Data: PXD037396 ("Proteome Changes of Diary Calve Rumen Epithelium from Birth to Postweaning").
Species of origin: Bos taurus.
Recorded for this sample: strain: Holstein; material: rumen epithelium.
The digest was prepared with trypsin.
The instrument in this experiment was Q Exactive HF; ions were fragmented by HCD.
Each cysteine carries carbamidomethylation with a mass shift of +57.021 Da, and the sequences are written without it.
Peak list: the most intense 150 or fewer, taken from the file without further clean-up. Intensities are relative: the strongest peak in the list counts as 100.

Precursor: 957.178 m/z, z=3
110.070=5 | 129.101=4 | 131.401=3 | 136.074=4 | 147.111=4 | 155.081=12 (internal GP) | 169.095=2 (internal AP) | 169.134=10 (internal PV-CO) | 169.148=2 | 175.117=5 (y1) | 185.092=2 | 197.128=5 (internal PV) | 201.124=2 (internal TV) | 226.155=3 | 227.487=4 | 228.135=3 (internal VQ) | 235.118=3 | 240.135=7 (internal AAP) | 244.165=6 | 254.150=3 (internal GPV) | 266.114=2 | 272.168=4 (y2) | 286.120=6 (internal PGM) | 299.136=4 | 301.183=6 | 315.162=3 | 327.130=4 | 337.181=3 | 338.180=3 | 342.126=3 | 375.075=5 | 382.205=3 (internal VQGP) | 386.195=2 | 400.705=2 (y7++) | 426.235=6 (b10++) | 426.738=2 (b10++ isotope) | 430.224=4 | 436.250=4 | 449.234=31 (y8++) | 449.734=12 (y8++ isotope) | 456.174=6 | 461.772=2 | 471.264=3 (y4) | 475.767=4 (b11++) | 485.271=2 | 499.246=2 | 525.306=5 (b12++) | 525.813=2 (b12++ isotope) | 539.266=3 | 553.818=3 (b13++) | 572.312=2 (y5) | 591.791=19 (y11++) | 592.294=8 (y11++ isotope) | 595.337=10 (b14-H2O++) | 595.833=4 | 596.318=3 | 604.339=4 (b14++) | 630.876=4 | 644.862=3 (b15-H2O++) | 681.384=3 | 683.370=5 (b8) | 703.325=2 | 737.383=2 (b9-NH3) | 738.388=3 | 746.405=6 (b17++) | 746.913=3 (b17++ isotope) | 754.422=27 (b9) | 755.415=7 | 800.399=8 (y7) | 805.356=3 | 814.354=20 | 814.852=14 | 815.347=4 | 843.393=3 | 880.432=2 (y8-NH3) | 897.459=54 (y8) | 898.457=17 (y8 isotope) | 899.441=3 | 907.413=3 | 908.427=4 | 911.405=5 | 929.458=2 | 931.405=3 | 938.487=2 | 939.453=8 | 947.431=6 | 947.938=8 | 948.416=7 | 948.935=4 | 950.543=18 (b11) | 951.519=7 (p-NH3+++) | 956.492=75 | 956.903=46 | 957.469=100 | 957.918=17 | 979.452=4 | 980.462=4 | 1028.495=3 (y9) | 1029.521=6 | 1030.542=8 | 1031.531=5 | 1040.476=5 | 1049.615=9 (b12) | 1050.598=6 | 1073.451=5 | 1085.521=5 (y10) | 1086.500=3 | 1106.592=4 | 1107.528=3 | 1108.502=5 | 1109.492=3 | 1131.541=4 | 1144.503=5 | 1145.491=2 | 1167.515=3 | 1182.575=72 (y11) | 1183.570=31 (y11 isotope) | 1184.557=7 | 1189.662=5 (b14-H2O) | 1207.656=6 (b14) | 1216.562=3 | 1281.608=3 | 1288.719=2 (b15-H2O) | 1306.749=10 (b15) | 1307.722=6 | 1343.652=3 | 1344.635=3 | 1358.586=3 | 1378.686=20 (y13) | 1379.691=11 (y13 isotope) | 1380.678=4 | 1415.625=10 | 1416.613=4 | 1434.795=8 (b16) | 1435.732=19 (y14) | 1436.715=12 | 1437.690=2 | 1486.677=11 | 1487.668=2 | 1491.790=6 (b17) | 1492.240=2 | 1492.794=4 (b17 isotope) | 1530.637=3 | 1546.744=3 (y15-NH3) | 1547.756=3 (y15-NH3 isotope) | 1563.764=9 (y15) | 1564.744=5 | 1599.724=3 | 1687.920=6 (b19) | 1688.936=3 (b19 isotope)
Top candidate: KAVQGGAAAPVVGTVQGPVPGMPPMTQAPR (almost certain)
Modifications: none
Share of listed intensity explained: 48%
Cleavages seen: 19 of 29
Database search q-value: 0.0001
Protein match: U1 small nuclear ribonucleoprotein A (SNRPA, Q2KIR1)
Observed mass: 2868.512 Da